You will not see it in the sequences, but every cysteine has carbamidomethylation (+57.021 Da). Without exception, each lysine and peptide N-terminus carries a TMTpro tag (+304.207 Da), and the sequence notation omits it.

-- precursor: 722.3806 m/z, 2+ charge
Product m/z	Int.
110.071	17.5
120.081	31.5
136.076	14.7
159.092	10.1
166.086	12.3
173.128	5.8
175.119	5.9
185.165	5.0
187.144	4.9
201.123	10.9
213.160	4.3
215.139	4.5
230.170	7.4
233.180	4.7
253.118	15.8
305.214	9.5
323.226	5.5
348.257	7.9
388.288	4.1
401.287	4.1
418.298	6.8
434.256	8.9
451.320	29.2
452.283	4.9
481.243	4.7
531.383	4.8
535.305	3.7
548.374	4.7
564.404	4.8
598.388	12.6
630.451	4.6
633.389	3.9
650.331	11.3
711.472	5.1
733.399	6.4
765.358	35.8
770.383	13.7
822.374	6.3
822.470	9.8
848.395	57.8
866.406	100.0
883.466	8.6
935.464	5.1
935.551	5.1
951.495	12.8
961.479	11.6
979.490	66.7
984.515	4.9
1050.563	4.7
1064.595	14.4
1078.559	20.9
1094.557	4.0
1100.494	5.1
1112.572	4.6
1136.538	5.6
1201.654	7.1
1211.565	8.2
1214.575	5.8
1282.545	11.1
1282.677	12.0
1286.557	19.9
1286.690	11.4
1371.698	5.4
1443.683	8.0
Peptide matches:
1) ETDDTLVLSF (confidence 99%)
Modified residues: only the fixed ones
Chemical formula: C58[13C]7H103N11[15N]2O23
Calculated mass: 1442.7465 Da
Taxon: Rattus norvegicus
Observed mass: 1442.747 Da
Peak labels: {"b5": 866.406, "b6": 979.490, "b5-H2O": 848.395, "b4": 765.358, "imm. F": 120.081, "b7": 1078.559, "y2": 253.118, "a6": 951.495, "y1": 166.086, "b6-H2O": 961.479, "b3": 650.331, "int LS": 201.123, "whole tag": 305.214, "b1": 434.256, "int LS-CO": 173.128, "int LV-CO": 185.165, "int TL-CO": 187.144, "a7": 1050.563, "int TL": 215.139, "int LV": 213.160, "b2": 535.305}

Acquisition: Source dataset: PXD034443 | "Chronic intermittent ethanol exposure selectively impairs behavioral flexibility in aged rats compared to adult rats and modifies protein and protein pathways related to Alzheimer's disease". In terms of species, the sample is from Rattus norvegicus. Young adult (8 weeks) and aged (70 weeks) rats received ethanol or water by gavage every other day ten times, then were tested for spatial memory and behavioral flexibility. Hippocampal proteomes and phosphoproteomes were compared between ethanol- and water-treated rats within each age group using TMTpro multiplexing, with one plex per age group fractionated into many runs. Enzymatic digestion was performed using trypsin. What were the spectra measured on? Q Exactive HF.